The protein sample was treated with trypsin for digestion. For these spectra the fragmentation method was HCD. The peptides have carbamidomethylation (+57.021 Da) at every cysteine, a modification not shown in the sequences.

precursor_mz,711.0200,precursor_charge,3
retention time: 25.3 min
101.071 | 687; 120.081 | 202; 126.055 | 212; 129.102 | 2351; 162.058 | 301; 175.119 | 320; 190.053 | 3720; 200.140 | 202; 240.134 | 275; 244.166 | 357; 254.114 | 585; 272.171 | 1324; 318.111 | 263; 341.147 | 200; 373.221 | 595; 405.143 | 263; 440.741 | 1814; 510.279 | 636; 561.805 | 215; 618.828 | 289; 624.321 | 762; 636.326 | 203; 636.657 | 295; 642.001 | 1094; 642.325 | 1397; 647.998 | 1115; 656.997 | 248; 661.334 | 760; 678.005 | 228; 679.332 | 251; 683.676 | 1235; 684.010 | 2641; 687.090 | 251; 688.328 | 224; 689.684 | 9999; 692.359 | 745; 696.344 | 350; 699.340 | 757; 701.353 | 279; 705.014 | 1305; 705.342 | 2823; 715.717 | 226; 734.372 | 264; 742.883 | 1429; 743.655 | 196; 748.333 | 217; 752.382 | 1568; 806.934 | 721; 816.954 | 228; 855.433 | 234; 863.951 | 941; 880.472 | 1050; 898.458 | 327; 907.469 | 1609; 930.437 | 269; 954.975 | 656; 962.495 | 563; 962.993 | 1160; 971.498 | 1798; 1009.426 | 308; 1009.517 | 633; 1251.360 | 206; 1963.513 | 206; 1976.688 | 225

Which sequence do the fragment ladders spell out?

Charge 3+ and m/z 711.0200 put the neutral mass of the precursor at 2130.038 Da.

y ladder, read from the C-terminal end, beginning with water plus a proton (19.018):
y1 175.119: +156.101 = R
y2 272.171: +97.052 = P
y3 373.221: +101.050 = T
y4 510.279: +137.058 = H
y5 624.321: +114.042 = N
y6 752.382: +128.061 = Q
y7 880.472: +128.090 = K
y8 1009.517: +129.045 = E
Mass difference, last y ion to MH+: 1121.53 = residues left unassigned

b ladder from the N-terminus, baseline proton = 1.007:
b1 190.053: +189.046 = M(+15.99) with the terminal +42.01
b2 318.111: +128.058 = Q
b3 405.143: +87.032 = S
b ion 748.333: +343.190 = residues left unassigned

Across the two ladders, b 748.333 to the complement of y 1009.517: 374.20 = residues left unassigned

Reading, N- to C-terminus: (ac)-M(ox)QS<343.190><374.20>EKQNHTPR (unresolved stretches are given as masses).

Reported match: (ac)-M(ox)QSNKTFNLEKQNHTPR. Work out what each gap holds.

- NKT: calculated 343.186, observed 343.190
- FNL: calculated 374.195, observed 374.20
Its calculated mass is 2130.028 Da, and the precursor gives 2130.038.

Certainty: very strong
Peak assignments:
m/z 101.07: Q immonium
m/z 120.08: F immonium
m/z 162.06: a1
m/z 175.12: y1
m/z 190.05: b1
m/z 254.11: b2-CH4SO
m/z 272.17: y2
m/z 318.11: b2
m/z 341.15: b3-CH4SO
m/z 373.22: y3
m/z 405.14: b3
m/z 440.74: y7 2+
m/z 510.28: y4
m/z 561.81: y9 2+
m/z 618.83: y10 2+
m/z 624.32: y5
m/z 648.00: y16 3+
m/z 689.68: precursor-CH4SO 3+
m/z 692.36: y11 2+
m/z 705.01: precursor-H2O 3+
m/z 705.34: precursor-NH3 3+
m/z 734.37: y6-H2O
m/z 742.88: y12 2+
m/z 748.33: b6
m/z 752.38: y6
m/z 806.93: y13 2+
m/z 855.43: y14-NH3 2+
m/z 863.95: y14 2+
m/z 880.47: y7
m/z 898.46: y15-H2O 2+
m/z 907.47: y15 2+
m/z 930.44: b15 2+
m/z 962.50: y16-H2O 2+
m/z 962.99: y16-NH3 2+
m/z 971.50: y16 2+
m/z 1009.52: y8